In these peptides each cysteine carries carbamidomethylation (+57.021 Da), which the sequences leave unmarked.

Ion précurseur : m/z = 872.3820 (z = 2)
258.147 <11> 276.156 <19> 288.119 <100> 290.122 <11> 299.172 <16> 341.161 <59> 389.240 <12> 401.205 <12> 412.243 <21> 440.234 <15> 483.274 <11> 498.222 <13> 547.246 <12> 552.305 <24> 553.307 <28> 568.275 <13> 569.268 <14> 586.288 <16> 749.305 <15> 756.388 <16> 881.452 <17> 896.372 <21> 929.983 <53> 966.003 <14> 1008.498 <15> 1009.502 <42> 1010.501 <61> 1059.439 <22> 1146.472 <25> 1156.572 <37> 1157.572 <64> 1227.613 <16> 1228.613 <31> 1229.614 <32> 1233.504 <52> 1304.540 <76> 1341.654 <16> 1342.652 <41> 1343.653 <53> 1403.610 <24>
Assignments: 547.246: y5; 749.305: y7; 896.372: y8; 1059.439: y9; 1146.472: y10; 1233.504: y11; 1304.540: y12; 1403.610: y13; 341.161: b3; 440.234: b4; 258.147: int(VAS)
Candidate: GPWVASSYFSDEGADR
How sure: 99%
Mods: none
Theoretical neutral mass: 1742.7536 Da
Precursor error: -2.4 ppm
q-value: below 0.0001
From protein: Medium-chain fatty acid--CoA ligase (alkK, Q1CYM5)
Species: Myxococcus xanthus
Neutral mass: 1742.749 Da
Likely interfering peptide: SEALNAFGNDAVYIEK, 2+, precursor 870.92. Ions: 276.156: y2; 288.119: b3; 389.240: y3; 401.205: b4; 552.305: y4; 586.288: b6; 1008.498: y9

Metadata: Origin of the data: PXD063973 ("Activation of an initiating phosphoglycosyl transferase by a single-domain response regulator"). Organism: Myxococcus xanthus DK 1622. Recorded for this sample: strain: DK1622 background; material: cells. Protein digestion was performed with trypsin. Fragment spectra were generated by HCD and measured on Orbitrap Exploris 480.